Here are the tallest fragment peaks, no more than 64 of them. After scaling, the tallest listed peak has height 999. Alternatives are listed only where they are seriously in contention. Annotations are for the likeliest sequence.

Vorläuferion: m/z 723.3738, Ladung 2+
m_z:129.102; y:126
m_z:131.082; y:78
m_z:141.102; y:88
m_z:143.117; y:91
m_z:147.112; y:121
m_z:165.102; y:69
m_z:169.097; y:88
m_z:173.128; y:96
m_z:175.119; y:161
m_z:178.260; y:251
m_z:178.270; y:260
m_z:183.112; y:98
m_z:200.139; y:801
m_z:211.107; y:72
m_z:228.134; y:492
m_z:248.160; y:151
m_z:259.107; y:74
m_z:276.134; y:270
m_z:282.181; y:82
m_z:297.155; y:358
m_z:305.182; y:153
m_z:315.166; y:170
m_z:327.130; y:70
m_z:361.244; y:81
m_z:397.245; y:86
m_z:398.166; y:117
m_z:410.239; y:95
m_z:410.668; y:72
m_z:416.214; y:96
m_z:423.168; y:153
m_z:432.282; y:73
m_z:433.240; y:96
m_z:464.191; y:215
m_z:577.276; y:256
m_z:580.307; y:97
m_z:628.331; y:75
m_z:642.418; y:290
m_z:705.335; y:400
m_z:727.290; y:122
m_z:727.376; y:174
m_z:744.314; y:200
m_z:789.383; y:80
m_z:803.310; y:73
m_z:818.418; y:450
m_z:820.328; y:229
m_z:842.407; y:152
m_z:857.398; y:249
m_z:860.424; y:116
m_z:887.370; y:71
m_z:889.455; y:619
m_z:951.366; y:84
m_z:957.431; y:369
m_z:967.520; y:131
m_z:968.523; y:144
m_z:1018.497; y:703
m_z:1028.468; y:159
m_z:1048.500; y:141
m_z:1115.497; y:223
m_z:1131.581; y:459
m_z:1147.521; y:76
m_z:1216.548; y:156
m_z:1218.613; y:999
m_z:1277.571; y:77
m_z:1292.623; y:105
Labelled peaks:
- y1, 175.119
- y3, 464.191
- y4, 577.276
- y5, 705.335
- y6, 818.418
- y7, 889.455
- y8, 1018.497
- y9, 1131.581
- y10, 1218.613
- b2, 228.134
- b3, 315.166
- b6, 628.331
- b2-NH3, 211.107
- b3-H2O, 297.155
- b4-H2O, 410.239
- a2, 200.139
Likeliest peptide: NLSLEAIQLC[Propionamide]DR
Reliability: 75%
Other candidates: none

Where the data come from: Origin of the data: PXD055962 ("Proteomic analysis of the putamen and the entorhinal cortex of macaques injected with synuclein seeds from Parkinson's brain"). Digest: trypsin. Fragmentation by HCD; spectra measured on Orbitrap Fusion Lumos.